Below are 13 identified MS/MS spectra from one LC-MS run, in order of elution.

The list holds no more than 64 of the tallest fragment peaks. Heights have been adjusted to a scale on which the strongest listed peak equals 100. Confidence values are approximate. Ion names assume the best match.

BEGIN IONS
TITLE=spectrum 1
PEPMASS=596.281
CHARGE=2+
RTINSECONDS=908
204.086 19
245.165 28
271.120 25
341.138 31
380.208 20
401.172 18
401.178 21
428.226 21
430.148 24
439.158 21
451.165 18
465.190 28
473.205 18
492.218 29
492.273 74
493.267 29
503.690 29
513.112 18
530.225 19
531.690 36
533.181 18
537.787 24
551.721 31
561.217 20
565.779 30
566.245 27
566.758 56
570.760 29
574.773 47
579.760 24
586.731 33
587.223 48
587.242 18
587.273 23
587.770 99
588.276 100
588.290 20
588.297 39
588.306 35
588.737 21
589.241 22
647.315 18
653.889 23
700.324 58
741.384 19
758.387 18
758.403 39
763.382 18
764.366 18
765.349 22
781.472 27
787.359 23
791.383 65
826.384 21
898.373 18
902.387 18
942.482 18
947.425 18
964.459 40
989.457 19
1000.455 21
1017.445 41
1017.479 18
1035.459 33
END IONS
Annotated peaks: 791.383 y7, 1035.459 y9 +ED, 401.178 b3 +RED, 530.225 b4 +E, 587.242 b5 +G, 700.324 b6 +L, 787.359 b7 +S, 1017.445 b9 +TE, 588.297 y5-NH3, 989.457 a9, 587.273 p-H2O^2+, 587.770 p-NH3^2+, 588.276 p-NH3^2+ iso1
Likeliest peptide: REDEGLSTER
Reliability: 99%
Also possible: none in contention
Monoisotopic mass: 1190.5527 Da | Taxon: Candidatus Lokiarchaeum

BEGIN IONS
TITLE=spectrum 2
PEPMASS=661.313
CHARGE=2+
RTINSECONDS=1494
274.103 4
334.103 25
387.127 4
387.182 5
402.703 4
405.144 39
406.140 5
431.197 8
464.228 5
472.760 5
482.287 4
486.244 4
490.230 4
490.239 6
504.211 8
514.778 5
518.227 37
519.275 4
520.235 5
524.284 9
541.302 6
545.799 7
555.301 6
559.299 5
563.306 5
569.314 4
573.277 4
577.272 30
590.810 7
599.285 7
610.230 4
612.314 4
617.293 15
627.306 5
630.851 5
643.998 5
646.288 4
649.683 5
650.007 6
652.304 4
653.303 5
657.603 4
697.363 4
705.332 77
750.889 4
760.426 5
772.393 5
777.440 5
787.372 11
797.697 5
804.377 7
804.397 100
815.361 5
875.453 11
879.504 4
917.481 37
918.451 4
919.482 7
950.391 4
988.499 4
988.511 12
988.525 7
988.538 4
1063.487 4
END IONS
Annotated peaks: 577.272 y5, 705.332 y6 +Q, 804.397 y7 +V, 402.703 y7^2+, 917.481 y8 +I, 988.511 y9 +A, 334.103 b3 +SDM, 405.144 b4 +A, 518.227 b5 +I, 617.293 b6 +V, 787.372 y7-NH3, 486.244 y9-NH3^2+, 387.127 b4-H2O, 599.285 b6-H2O, 490.230 a5, 652.304 p-H2O^2+, 431.197 DMAI internal
Likeliest peptide: SDMAIVQNNSRS
Reliability: 90%
Also possible: none in contention
Monoisotopic mass: 1320.6092 Da | Taxon: Candidatus Lokiarchaeum

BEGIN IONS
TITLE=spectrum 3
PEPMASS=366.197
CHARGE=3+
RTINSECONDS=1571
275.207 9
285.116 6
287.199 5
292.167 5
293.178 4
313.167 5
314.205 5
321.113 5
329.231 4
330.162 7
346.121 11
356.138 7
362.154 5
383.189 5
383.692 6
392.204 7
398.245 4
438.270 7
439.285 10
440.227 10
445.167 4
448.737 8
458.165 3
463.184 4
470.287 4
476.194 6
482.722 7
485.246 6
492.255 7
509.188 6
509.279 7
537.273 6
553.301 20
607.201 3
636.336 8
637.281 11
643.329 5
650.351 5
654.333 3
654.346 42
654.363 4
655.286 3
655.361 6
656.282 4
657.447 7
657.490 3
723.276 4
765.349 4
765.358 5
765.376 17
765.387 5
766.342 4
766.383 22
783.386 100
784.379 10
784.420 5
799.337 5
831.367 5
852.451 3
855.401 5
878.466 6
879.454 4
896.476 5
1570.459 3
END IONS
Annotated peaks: 275.207 y2 +KK, 438.270 y3 +Y, 553.301 y4 +D, 654.346 y5 +T, 783.386 y6 +E, 392.204 y6^2+, 896.476 y7 +L, 448.737 y7^2+, 492.255 y8^2+ +S, 314.205 b3 +LSL, 636.336 y5-H2O, 765.376 y6-H2O, 383.189 y6-H2O^2+, 383.692 y6-NH3^2+, 878.466 y7-H2O, 879.454 y7-NH3, 440.227 y7-NH3^2+, 292.167 YK internal, 346.121 ETD internal, 509.188 ETDY internal
Likeliest peptide: LSLETDYKK
Reliability: 99%
Also possible: none in contention
Monoisotopic mass: 1095.5812 Da | Taxon: Candidatus Lokiarchaeum

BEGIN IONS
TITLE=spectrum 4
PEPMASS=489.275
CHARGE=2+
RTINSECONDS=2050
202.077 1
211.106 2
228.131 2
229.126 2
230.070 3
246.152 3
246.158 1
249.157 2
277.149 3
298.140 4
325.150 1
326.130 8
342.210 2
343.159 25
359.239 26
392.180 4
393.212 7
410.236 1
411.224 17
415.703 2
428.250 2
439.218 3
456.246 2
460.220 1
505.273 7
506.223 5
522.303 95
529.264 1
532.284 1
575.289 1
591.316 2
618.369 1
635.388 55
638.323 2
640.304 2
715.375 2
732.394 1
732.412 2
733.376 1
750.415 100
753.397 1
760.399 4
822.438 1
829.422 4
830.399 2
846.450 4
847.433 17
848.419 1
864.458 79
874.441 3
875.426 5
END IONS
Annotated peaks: 246.158 y2 +AR, 359.239 y3 +I, 522.303 y4 +Y, 635.388 y5 +L, 750.415 y6 +D, 864.458 y7 +N, 228.131 b2 +LN, 343.159 b3 +D, 456.246 b4 +L, 732.394 b6 +YI, 342.210 y3-NH3, 505.273 y4-NH3, 846.450 y7-H2O, 847.433 y7-NH3, 211.106 b2-NH3, 325.150 b3-H2O, 439.218 b4-NH3, 428.250 a4, 392.180 DLY internal, 506.223 NDLY internal
Likeliest peptide: LNDLYIAR
Reliability: 99%
Also possible: none in contention
Monoisotopic mass: 976.5342 Da | Taxon: Candidatus Lokiarchaeum

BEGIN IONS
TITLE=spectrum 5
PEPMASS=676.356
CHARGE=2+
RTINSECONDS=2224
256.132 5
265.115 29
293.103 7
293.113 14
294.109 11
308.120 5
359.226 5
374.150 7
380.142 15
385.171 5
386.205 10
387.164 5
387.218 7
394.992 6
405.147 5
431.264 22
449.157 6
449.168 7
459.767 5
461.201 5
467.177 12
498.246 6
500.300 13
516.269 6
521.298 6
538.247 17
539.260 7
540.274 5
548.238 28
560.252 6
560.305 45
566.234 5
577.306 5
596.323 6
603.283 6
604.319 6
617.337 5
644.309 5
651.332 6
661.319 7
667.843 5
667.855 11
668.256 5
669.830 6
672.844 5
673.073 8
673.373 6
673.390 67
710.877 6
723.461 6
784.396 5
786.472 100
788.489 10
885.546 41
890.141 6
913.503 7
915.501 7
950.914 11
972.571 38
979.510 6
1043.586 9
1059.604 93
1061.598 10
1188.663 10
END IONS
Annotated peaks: 431.264 y4, 560.305 y5 +E, 673.390 y6 +I, 786.472 y7 +I, 885.546 y8 +V, 972.571 y9 +S, 1059.604 y10 +S, 1188.663 y11 +E, 293.113 b2 +YE, 380.142 b3 +S, 467.177 b4 +S, 521.298 y10-H2O^2+, 449.168 b4-H2O, 548.238 b5-H2O, 661.319 b6-H2O, 265.115 a2, 667.843 p-NH3^2+
Likeliest peptide: YESSVIIEGNIK
Reliability: 99%
Also possible: none in contention
Monoisotopic mass: 1350.7031 Da | Taxon: Candidatus Lokiarchaeum

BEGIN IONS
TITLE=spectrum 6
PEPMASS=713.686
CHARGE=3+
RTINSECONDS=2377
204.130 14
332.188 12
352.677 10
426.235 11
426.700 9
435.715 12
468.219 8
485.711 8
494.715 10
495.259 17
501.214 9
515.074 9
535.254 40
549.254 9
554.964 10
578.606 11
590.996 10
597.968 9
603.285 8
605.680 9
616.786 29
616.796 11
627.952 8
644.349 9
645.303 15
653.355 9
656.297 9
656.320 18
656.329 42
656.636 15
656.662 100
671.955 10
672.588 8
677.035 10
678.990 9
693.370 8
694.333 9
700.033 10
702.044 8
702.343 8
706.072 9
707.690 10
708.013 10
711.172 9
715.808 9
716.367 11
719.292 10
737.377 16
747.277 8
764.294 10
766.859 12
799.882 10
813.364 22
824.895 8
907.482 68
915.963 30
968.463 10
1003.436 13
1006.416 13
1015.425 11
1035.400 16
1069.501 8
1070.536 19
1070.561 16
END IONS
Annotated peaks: 332.188 y3 +QGK, 495.259 y4 +Y, 737.377 y6 +EI, 907.482 y8 +GL, 1070.561 y9 +Y, 656.320 y17^3+, 1069.501 b10, 535.254 b10^2+, 616.786 b11^2+ +Y, 645.303 b12^2+ +G, 968.463 b17^2+, 707.690 p-H2O^3+, 708.013 p-NH3^3+
Likeliest peptide: TAHSKPGNEFYGLEIYQGK
Reliability: 90%
Also possible: none in contention
Monoisotopic mass: 2138.0433 Da | Taxon: Candidatus Lokiarchaeum

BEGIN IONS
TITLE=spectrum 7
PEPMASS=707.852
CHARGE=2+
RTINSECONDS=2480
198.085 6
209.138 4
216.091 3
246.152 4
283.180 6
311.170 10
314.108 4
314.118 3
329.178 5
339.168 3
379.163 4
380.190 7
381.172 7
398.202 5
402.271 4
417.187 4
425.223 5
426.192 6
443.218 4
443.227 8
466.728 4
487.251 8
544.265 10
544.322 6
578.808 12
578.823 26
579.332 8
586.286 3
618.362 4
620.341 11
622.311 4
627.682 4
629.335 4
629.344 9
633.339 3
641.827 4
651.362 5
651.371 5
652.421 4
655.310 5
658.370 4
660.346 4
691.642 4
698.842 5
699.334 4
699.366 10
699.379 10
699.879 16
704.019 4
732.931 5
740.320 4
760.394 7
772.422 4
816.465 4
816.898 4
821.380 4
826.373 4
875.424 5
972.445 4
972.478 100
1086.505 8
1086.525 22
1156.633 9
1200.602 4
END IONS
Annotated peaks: 402.271 y4, 760.394 y7 +GWD, 875.424 y8 +D, 972.478 y9 +P, 1086.525 y10 +N, 329.178 b4, 443.227 b5 +N, 655.310 b7 +PD, 198.085 b3-H2O, 311.170 b4-H2O, 425.223 b5-H2O, 426.192 b5-NH3, 698.842 p-H2O^2+, 699.334 p-NH3^2+
Likeliest peptide: AGSLNPDGWDGVVK
Reliability: 90%
Also possible: none in contention
Monoisotopic mass: 1413.6888 Da | Taxon: Candidatus Lokiarchaeum

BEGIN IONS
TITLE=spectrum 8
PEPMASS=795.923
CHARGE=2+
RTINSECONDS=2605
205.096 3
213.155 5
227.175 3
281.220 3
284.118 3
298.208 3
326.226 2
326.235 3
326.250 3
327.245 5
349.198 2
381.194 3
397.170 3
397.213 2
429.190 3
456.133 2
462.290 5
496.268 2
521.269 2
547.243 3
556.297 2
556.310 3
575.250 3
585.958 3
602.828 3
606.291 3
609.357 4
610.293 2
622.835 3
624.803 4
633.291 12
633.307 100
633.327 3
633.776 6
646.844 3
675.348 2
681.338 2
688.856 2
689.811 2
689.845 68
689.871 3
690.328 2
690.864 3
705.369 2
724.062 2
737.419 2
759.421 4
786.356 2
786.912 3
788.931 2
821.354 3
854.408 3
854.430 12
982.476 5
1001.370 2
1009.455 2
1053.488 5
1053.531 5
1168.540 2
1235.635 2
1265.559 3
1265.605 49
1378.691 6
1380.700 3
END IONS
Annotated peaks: 462.290 y4, 854.430 y7 +YDN, 982.476 y8 +Q, 1053.531 y9 +A, 1168.540 y10 +D, 1265.605 y11 +P, 633.307 y11^2+, 1378.691 y12 +L, 689.845 y12^2+, 609.357 b6, 737.419 b7 +Q, 624.803 y11-NH3^2+, 681.338 y12-NH3^2+, 786.912 p-H2O^2+, 575.250 PDAQY internal
Likeliest peptide: LVLPDAQYDNITTK
Reliability: 99%
Also possible: none in contention
Monoisotopic mass: 1589.8301 Da | Taxon: Candidatus Lokiarchaeum

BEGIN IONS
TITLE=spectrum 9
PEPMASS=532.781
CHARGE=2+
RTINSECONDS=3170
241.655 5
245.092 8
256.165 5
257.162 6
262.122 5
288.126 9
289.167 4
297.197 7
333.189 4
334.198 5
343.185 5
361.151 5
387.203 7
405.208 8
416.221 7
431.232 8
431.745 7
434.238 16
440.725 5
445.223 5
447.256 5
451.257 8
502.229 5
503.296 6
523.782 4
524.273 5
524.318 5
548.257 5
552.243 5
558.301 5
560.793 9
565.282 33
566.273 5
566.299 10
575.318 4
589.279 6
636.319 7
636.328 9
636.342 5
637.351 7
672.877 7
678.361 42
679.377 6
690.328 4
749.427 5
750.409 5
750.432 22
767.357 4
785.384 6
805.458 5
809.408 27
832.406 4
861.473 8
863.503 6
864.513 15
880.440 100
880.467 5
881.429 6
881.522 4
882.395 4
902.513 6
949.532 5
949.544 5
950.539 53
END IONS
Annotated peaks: 333.189 y2 +WK, 434.238 y3 +T, 565.282 y4 +M, 678.361 y5 +L, 809.408 y6 +M, 405.208 y6^2+, 880.440 y7 +A, 440.725 y7^2+, 256.165 b3 +ALA, 387.203 b4 +M, 548.257 y4-NH3, 523.782 p-H2O^2+, 524.273 p-NH3^2+
Likeliest peptide: ALAMLMTWK
Reliability: 99%
Also possible: none in contention
Monoisotopic mass: 1063.5558 Da | Taxon: Candidatus Lokiarchaeum

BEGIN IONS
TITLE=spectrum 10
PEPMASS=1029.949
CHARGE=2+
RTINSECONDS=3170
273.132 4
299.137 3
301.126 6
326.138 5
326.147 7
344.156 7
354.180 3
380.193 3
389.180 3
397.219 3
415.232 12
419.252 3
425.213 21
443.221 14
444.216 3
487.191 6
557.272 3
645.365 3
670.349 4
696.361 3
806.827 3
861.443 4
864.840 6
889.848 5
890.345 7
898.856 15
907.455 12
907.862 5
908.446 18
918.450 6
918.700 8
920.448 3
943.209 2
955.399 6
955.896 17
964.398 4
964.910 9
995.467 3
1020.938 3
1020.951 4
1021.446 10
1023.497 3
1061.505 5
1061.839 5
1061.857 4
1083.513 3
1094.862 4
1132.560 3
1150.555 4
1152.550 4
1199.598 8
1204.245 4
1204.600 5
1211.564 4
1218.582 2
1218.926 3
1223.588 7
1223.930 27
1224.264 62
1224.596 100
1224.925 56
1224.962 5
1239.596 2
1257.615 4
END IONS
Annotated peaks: 419.252 y4, 920.448 y8, 1083.513 y9 +Y, 1211.564 y10 +Q, 301.126 b2 +NW, 487.191 b4 +GE, 907.862 b15^2+, 964.398 b16^2+ +L, 898.856 b15-H2O^2+, 955.399 b16-H2O^2+, 955.896 b16-NH3^2+, 273.132 a2, 1020.938 p-H2O^2+, 1021.446 p-NH3^2+
Likeliest peptide: NWGETMEQYHNSYSSLL
Reliability: 90%
Also possible: none in contention
Monoisotopic mass: 2057.8789 Da | Taxon: Candidatus Lokiarchaeum

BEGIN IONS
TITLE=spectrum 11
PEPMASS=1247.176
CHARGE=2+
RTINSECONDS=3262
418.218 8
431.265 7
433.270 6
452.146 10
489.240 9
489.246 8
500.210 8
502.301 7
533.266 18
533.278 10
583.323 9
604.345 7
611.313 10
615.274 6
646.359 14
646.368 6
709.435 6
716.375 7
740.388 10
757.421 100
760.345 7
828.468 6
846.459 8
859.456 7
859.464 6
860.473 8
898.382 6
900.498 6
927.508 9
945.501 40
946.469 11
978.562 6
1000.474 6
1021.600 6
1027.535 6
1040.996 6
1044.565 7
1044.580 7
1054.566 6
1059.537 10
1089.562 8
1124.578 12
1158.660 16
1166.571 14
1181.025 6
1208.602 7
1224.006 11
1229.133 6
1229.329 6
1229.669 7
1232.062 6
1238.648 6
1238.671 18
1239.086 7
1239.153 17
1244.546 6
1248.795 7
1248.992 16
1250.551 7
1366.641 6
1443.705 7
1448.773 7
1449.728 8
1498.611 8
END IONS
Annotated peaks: 431.265 y4, 502.301 y5 +A, 757.421 y8 +PGT, 945.501 y10 +ST, 1044.565 y11 +V, 1448.773 y14 +IYQ, 533.266 b4, 646.359 b5 +I, 846.459 b7 +SL, 1158.660 b10 +AQI, 740.388 y8-NH3, 1027.535 y11-NH3, 716.375 b6-NH3, 828.468 b7-H2O, 900.498 b8-NH3, 1238.648 p-NH3^2+, 1239.153 p-NH3^2+ iso1
Likeliest peptide: LYQQISLAQIYQVSTPGTANAVK
Reliability: 90%
Also possible: none in contention
Monoisotopic mass: 2492.3275 Da | Taxon: Candidatus Lokiarchaeum

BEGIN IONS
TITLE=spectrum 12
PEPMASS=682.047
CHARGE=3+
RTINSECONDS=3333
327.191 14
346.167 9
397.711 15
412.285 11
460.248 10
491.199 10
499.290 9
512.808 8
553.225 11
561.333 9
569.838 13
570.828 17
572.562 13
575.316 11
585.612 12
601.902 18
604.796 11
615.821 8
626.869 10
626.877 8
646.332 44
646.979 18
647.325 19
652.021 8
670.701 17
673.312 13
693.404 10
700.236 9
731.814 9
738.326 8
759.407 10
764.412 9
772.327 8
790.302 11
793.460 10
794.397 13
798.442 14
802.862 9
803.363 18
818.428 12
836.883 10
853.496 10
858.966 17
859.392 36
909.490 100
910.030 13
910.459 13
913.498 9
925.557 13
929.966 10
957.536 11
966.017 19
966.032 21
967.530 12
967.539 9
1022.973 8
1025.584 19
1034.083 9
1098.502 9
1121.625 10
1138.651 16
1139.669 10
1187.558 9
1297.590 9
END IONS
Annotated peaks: 460.248 y4, 646.332 y5 +W, 858.966 y15^2+, 909.490 y16^2+ +T, 966.032 y17^2+ +I, 925.557 b9, 512.808 b10^2+ +V, 1138.651 b11 +N, 569.838 b11^2+, 764.412 y13-NH3^2+, 1121.625 b11-NH3
Likeliest peptide: IITATRPTAVNLFWAVDR
Reliability: 90%
Also possible: none in contention
Monoisotopic mass: 2043.1265 Da | Taxon: Candidatus Lokiarchaeum

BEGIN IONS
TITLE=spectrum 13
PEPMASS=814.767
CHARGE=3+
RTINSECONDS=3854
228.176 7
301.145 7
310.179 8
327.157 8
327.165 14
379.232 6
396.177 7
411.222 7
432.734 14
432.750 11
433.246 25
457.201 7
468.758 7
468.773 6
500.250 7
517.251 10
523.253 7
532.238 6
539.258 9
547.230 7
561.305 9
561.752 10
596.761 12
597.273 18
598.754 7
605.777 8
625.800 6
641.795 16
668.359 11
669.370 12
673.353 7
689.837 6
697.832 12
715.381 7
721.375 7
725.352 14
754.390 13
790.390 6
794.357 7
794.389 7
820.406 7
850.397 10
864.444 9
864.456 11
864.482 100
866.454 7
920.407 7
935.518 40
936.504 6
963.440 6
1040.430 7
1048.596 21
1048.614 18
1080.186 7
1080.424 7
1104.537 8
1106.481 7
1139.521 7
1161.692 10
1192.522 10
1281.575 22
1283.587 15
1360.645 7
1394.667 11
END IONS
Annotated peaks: 310.179 y2 +YK, 411.222 y3 +T, 668.359 y6 +GSI, 864.482 y8 +PV, 432.750 y8^2+, 935.518 y9 +A, 1048.596 y10 +I, 1161.692 y11 +I, 850.397 b9, 1139.521 b12 +MGT, 1281.575 b14 +AA, 1394.667 b15 +I, 327.165 b4-H2O, 963.440 b10-H2O, 1192.522 b13-H2O
Likeliest peptide: SGSLTEAFGMGTAAIIAPVGSITYK
Reliability: 90%
Also possible: none in contention
Monoisotopic mass: 2441.2512 Da | Taxon: Candidatus Lokiarchaeum

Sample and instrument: The origin of the sample is Candidatus Lokiarchaeum ossiferum. Sample details: material: formaldehyde-crosslinked cell lysate; treatment: IgG beads (control); extract: immunoprecipitation, on-bead digest. The proteins underwent trypsin digestion. Analysis was carried out on timsTOF HT.